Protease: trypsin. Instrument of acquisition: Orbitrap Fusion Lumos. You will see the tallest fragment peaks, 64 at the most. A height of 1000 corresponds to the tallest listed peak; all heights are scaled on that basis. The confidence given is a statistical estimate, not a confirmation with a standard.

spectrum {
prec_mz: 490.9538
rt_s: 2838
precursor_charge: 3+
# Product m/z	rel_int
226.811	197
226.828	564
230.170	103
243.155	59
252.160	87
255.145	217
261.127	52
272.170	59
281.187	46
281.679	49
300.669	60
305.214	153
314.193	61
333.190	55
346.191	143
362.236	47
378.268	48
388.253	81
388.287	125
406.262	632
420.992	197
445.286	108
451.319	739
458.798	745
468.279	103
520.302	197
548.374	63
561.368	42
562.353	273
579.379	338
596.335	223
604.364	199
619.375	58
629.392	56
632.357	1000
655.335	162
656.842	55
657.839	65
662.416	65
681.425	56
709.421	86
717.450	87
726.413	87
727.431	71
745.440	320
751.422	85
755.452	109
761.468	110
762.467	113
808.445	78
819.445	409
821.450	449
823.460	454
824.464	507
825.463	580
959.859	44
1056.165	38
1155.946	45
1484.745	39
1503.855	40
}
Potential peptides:
1. [+304.2071]-TPELM[+15.9949]QK[+304.2071]: confident
Precursor error: -0.9 ppm; Cleavages seen: 5 of 6; Neutral mass: 1469.840 Da; Order not fixed by the main ion series: P2-E3
Peak labels:
* 632.357 = b3
* 451.319 = y1
* 406.262 = b1
* 579.379 = y2
* 745.440 = b4
* 562.353 = y2-NH3
* 604.364 = a3
* 305.214 = whole tag
* 717.450 = a4
* 726.413 = y3
* 727.431 = b4-H2O
* 662.416 = y3-CH4SO
* 281.679 = y2-NH3²⁺
* 378.268 = a1
* 561.368 = y2-H2O